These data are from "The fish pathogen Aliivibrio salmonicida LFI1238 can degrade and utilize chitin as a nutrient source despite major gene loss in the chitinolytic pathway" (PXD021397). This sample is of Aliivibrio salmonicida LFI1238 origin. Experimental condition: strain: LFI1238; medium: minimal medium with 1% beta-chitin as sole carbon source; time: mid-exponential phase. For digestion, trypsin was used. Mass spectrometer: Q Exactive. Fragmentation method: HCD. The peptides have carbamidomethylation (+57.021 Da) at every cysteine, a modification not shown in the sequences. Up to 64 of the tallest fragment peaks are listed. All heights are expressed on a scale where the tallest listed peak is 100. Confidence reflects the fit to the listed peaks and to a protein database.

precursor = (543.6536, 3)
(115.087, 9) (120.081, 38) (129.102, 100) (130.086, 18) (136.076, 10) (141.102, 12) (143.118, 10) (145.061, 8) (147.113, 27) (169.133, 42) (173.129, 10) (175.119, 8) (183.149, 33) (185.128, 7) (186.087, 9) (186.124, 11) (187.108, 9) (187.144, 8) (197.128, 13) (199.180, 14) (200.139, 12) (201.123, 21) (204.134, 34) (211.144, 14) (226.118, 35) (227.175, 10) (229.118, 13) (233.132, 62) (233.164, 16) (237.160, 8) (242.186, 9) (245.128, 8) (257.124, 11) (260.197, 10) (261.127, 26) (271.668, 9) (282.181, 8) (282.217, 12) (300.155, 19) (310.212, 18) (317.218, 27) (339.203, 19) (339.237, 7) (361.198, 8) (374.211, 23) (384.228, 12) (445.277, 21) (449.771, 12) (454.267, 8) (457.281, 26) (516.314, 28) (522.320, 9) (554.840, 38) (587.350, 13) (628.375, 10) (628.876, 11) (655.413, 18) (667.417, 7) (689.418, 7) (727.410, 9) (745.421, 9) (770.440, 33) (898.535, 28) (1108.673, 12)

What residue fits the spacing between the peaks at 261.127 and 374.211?
Subtraction gives 113.084, which matches the residue mass of leucine or isoleucine (L/I) (113.084).

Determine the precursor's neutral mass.
The calculation (m/z − 1.00728) × 3 returns 1627.939 Da.

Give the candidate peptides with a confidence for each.
M[Oxidation]LLFPIKDLPQLGK
Confidence: confident

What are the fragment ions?
147.113: y1
204.134: y2
317.218: y3
445.277: y4
271.668: y5²⁺
655.413: y6
770.440: y7
898.535: y8
449.771: y8²⁺
1108.673: y10
554.840: y10²⁺
628.375: y11²⁺
261.127: b2
374.211: b3
129.102: y1-H2O
130.086: y1-NH3
186.124: y2-H2O
187.108: y2-NH3
197.128: b2-CH4SO
310.212: b3-CH4SO
457.281: b4-CH4SO
667.417: b6-CH4SO
233.132: a2
522.320: precursor-CH4SO³⁺
339.203: int. LPQ
339.237: int. PIK
454.267: int. PIKD
120.081: F immonium
628.876: y11²⁺+i

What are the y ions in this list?
y1, y2, y3, y4, y5, y6, y7, y8, y10 and y11.

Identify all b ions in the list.
b2 and b3.